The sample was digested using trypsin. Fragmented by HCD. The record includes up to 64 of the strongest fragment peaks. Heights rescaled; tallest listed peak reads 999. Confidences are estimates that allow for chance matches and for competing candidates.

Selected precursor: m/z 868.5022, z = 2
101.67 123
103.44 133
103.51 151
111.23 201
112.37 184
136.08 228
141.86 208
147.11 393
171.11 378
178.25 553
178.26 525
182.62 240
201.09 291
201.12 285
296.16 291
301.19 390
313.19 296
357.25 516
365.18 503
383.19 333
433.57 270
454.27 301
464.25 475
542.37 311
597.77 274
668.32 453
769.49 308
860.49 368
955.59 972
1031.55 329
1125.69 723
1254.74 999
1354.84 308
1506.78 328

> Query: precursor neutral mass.
Neutral mass = 2 × (m/z − 1.00728) = 1734.990 Da.

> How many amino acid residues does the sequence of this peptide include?
Residue count: 17.

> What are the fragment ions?
y1 = 147.11, y3 = 357.25, y5 = 542.37, y7 = 769.49, y9 = 955.59, y11 = 1125.69, y12 = 1254.74, b3 = 296.16, b4 = 383.19, b7 = 668.32, b4-18 = 365.18, b5-18 = 464.25, GI internal = 171.11, IS internal = 201.12

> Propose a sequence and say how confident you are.
(pyro)-QIASVEGISVNLGKPIK
Posterior probability: 99%
Could also be: none found

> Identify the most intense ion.
The signal at m/z 1254.74 is annotated y12: the last 12 residues (EGISVNLGKPIK), charge 1+.